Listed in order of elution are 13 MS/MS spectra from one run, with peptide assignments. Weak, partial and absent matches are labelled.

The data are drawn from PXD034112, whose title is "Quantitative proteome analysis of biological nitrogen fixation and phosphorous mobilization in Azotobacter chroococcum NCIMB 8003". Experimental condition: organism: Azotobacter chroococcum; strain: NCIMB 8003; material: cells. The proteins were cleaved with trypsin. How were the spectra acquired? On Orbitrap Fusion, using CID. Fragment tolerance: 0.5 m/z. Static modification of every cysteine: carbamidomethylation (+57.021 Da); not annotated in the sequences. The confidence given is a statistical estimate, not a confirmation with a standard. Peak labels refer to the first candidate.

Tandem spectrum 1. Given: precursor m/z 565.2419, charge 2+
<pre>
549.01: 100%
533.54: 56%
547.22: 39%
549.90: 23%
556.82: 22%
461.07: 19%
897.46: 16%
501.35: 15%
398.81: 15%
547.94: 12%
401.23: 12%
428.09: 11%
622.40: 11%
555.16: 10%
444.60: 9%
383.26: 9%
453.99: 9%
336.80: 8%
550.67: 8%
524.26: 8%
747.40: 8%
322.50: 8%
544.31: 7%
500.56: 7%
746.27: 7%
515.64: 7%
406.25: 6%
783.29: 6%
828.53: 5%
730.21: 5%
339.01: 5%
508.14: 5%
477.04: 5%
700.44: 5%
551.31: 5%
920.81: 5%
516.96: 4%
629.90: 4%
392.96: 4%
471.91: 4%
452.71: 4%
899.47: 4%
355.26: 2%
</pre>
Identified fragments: none made
Assignment: no peptide assigned

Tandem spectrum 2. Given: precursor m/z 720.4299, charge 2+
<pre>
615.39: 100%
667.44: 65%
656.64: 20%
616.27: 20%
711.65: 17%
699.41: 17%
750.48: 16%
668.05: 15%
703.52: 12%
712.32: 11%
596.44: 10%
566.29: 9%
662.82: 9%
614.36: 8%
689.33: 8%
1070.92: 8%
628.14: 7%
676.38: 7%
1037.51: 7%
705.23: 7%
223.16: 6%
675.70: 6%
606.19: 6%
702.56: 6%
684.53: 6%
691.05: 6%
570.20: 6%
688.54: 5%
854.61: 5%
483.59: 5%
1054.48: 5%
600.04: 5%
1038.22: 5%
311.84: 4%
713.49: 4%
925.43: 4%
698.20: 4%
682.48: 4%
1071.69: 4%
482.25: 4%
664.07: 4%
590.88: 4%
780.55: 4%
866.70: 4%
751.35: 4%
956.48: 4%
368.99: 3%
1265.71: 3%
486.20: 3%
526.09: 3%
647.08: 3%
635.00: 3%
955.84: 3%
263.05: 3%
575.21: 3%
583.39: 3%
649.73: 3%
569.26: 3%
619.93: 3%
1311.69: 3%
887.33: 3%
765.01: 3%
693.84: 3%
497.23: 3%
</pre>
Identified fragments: 482.25 (y4); 583.39 (y5 +T); 854.61 (y8 +GTI); 1311.69 (y12); 656.64 (y12(2+)); 1265.71 (b12); 566.29 (y5-NH3); 569.26 (b5-NH3); 1054.48 (b10-NH3); 615.39 (a6); 711.65 (precursor-H2O(2+)); 712.32 (precursor-NH3(2+))
Assignment: KIKDTGTITLGHR
How sure: fairly high
Mods: none; Bond coverage: 5 of 12

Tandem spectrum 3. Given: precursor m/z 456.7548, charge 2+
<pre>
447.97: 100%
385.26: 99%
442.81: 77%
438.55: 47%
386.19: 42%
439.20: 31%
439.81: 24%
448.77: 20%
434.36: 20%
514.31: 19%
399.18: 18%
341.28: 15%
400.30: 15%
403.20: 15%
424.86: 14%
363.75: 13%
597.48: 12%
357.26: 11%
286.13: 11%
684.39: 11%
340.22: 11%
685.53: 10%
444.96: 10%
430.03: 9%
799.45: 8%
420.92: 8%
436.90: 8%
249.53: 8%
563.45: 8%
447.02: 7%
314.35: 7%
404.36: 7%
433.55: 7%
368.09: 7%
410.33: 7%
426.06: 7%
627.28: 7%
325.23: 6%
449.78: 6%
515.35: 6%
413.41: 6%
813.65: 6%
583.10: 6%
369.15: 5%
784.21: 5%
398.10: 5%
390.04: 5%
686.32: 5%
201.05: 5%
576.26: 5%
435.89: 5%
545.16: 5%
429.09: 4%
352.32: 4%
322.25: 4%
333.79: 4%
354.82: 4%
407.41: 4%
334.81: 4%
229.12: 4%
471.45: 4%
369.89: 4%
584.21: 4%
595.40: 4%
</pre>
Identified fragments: none made
Assignment: unknown

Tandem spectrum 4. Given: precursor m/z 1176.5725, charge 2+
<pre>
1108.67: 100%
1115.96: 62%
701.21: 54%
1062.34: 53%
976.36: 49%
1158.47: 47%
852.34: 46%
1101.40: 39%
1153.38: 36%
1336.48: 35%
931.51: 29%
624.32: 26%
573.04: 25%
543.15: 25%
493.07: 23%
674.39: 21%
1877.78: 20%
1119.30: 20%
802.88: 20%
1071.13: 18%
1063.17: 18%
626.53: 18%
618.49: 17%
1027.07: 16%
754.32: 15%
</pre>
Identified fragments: none made
Assignment: no reliable match

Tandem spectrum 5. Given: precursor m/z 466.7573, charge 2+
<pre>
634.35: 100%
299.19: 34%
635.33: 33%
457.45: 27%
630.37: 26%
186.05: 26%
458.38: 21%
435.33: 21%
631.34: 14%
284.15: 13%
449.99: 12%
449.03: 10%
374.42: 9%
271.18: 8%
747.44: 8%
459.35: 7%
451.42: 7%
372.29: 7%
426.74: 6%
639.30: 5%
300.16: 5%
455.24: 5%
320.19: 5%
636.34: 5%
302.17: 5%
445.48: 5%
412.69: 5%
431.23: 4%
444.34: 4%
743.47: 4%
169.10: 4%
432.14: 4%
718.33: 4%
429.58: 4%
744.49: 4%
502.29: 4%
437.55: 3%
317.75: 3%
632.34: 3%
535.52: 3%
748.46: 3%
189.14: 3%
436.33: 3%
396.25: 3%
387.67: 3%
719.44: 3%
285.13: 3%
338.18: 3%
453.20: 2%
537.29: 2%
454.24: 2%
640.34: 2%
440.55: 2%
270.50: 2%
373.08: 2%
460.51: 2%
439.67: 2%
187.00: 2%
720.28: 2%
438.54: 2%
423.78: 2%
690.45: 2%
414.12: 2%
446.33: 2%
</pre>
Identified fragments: 338.18 (y2 +YR); 537.29 (y4 +AQ); 634.35 (y5 +P); 747.44 (y6 +I); 374.42 (y6(2+)); 186.05 (b2 +AN); 299.19 (b3 +I); 396.25 (b4 +P); 320.19 (y2-H2O); 169.10 (b2-NH3); 271.18 (a3); 635.33 (y5+i); 748.46 (y6+i)
Assignment: ANIPAQYR
How sure: medium

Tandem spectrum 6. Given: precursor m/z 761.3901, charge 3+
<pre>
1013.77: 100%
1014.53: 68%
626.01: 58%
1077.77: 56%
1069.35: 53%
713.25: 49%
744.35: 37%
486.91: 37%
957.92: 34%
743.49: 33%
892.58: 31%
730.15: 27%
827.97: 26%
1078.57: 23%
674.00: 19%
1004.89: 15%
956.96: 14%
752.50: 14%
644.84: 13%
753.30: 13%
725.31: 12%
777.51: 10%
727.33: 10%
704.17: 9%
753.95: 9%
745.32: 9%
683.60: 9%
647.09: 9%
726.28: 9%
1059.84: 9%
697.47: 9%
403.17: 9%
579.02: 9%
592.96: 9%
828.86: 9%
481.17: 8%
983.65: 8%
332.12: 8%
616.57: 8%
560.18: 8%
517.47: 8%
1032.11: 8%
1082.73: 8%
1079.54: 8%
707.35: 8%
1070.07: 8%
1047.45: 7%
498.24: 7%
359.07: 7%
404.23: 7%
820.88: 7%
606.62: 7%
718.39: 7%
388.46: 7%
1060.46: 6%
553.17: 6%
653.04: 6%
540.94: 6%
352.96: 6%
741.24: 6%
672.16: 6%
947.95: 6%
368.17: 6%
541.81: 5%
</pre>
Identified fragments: none made
Assignment: not identified

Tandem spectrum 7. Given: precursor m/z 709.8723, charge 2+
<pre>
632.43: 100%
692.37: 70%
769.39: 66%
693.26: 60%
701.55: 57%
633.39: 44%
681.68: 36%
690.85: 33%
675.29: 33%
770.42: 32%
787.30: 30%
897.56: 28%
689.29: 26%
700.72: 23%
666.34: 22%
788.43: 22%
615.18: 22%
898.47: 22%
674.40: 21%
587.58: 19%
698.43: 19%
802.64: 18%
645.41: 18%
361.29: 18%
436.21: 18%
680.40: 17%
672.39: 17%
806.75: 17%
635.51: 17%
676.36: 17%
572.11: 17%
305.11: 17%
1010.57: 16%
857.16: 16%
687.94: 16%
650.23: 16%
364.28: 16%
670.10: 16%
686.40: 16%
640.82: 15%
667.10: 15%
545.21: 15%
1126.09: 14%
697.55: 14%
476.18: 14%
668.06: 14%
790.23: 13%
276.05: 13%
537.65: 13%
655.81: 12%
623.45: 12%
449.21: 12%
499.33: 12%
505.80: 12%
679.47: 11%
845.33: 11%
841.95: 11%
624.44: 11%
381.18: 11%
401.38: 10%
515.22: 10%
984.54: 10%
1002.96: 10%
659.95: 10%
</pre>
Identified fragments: 436.21 (y3 +FNR); 632.43 (y5 +PV); 769.39 (y6 +H); 897.56 (y7 +Q); 449.21 (y7(2+)); 1010.57 (y8 +L); 505.80 (y8(2+)); 587.58 (y9(2+) +Y); 666.34 (y11(2+) +SA); 650.23 (b6); 787.30 (b7 +H); 381.18 (a4); 700.72 (precursor-H2O(2+)); 633.39 (y5+i); 770.42 (y6+i)
Assignment: SSAYLQHPVFNR
How sure: fairly high
Mods: none; Bond coverage: 7 of 11

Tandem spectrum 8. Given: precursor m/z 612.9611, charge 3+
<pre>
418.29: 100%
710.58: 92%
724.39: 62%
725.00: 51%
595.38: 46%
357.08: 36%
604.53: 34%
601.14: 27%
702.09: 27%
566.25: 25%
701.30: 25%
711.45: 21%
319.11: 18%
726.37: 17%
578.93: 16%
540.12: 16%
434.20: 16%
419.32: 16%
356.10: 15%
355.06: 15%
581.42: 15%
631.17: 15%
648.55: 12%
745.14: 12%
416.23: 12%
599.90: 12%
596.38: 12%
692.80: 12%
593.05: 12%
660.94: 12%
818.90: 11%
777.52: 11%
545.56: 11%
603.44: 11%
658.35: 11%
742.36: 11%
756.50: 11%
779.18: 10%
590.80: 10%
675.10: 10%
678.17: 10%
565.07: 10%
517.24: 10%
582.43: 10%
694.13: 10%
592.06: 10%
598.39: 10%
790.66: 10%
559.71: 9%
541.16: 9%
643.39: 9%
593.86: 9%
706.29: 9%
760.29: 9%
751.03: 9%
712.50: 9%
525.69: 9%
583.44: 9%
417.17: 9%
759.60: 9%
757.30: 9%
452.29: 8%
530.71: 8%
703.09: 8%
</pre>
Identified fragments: 319.11 (y3 +SGR); 418.29 (y4 +V); 517.24 (y5 +V); 566.25 (y11(2+)); 434.20 (b5); 706.29 (b8 +SAN); 660.94 (b14(2+)); 710.58 (b15(2+) +V); 530.71 (y10(2+) or b12-H2O(2+)); 419.32 (y4+i)
Assignment: GTAGFSANADGEQNVVSGR
How sure: high
Mods: none; Bond coverage: 5 of 18

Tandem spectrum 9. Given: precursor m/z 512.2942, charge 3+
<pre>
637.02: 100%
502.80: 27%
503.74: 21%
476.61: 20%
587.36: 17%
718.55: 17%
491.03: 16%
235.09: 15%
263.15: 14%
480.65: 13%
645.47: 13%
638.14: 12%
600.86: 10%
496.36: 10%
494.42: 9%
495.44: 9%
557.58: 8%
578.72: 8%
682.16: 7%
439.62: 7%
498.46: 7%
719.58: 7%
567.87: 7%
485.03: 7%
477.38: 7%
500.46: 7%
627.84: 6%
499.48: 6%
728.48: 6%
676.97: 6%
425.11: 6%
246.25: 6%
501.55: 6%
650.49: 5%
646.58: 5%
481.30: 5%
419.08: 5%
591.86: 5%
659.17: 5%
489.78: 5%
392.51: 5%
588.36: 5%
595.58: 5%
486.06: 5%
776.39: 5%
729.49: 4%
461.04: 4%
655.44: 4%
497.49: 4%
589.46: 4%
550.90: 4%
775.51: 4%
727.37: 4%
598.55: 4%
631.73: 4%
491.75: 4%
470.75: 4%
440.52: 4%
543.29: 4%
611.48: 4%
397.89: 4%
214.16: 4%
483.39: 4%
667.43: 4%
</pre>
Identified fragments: 246.25 (y2 +VK); 587.36 (y11(2+)); 637.02 (y12(2+) +V); 718.55 (y13(2+) +Y); 263.15 (b2 +VY); 776.39 (b7); 502.80 (b9(2+) +LD); 645.47 (b12(2+) +LGD); 235.09 (a2)
Assignment: VYVQTGKLDLGDVK
How sure: fairly high
Mods: none; Bond coverage: 6 of 13

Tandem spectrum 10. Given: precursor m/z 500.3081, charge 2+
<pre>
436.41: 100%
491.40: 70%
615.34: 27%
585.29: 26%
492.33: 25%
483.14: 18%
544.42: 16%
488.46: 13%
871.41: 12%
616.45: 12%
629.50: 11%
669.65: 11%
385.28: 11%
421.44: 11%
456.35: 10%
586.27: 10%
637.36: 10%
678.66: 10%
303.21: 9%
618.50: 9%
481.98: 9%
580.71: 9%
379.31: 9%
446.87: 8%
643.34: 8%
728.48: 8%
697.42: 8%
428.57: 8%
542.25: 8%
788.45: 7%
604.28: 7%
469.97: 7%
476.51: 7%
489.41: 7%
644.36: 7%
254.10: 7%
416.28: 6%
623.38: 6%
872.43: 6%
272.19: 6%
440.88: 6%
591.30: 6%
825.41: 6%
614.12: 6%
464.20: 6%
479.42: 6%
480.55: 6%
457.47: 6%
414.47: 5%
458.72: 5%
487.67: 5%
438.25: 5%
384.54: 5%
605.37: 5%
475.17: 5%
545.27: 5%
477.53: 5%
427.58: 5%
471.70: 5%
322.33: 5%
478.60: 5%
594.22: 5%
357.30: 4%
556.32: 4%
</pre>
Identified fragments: 303.21 (y2 +QR); 416.28 (y3 +L); 544.42 (y4 +Q); 615.34 (y5 +A); 728.48 (y6 +L); 421.44 (y7(2+) +L); 272.19 (b3 +GTL); 385.28 (b4 +L); 456.35 (b5 +A); 697.42 (b7 +QL); 254.10 (b3-H2O); 438.25 (b5-H2O); 357.30 (a4); 491.40 (precursor-H2O(2+)); 545.27 (y4+i); 616.45 (y5+i)
Assignment: GTLLAQLQR
How sure: high
Mods: none; Bond coverage: 6 of 8

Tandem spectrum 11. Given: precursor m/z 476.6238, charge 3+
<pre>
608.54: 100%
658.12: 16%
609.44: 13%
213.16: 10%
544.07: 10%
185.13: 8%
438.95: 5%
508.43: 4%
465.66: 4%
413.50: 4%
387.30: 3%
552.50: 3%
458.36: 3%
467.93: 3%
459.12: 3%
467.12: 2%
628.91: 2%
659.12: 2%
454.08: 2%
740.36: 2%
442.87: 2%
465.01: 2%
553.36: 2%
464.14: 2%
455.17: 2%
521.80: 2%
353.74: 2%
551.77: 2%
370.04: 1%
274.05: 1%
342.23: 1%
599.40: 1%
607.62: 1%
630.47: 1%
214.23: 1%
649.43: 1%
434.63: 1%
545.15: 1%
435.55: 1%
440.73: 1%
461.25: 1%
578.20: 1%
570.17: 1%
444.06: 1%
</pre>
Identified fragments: 508.43 (y10(2+)); 544.07 (y11(2+) +A); 608.54 (y12(2+) +E); 658.12 (y13(2+) +V); 213.16 (b2 +IV); 185.13 (a2)
Assignment: IVEAFAALRAPAAK
How sure: fairly high
Mods: none; Bond coverage: 4 of 13

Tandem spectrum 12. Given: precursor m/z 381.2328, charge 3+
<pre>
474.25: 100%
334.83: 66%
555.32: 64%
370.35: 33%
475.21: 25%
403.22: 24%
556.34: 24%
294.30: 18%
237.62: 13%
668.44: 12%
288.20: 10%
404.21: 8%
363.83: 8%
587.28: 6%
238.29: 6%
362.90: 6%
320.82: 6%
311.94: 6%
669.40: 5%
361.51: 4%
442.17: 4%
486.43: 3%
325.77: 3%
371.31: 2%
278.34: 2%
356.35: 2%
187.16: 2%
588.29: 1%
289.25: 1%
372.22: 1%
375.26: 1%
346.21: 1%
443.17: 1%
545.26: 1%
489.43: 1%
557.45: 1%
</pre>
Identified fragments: 288.20 (y2 +IR); 403.22 (y3 +D); 474.25 (y4 +A); 237.62 (y4(2+)); 587.28 (y5 +L); 294.30 (y5(2+)); 442.17 (b4); 555.32 (b5 +L); 278.34 (b5(2+)); 668.44 (b6 +L); 334.83 (b6(2+)); 370.35 (b7(2+) +A); 325.77 (b6-H2O(2+)); 404.21 (y3+i); 443.17 (b4+i); 475.21 (y4+i); 556.34 (b5+i); 588.29 (y5+i); 669.40 (b6+i)
Assignment: RLGDLLADIR
How sure: fairly high
Mods: none; Bond coverage: 5 of 9

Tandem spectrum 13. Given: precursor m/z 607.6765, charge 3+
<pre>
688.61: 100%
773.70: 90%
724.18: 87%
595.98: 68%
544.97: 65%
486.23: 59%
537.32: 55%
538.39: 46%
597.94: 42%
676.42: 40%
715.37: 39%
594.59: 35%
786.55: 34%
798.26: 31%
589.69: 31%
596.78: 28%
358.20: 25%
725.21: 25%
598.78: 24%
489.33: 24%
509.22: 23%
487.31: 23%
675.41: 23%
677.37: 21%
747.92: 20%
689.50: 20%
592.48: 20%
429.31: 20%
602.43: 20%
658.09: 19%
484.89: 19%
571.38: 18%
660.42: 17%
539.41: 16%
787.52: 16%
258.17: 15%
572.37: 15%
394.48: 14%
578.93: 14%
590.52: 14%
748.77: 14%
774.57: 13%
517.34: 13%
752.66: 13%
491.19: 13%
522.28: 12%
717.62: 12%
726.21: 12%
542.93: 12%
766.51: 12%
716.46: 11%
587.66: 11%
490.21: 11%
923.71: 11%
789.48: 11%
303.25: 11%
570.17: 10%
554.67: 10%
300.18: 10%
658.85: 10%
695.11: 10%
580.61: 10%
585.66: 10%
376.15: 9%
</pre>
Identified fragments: 303.25 (y3 +GAR); 489.33 (y4 +W); 602.43 (y5 +L); 715.37 (y6 +L); 786.55 (y7 +A); 923.71 (y8 +H); 688.61 (y13(2+)); 724.18 (y14(2+) +A); 773.70 (y15(2+) +V); 258.17 (b2-H2O); 429.31 (b4-NH3); 544.97 (b11-H2O(2+)); 358.20 (b3-NH3 or y6(2+)); 716.46 (y6+i); 787.52 (y7+i)
Assignment: QFVAGLPANHALLWGAR
How sure: fairly high
Mods: none; Bond coverage: 9 of 16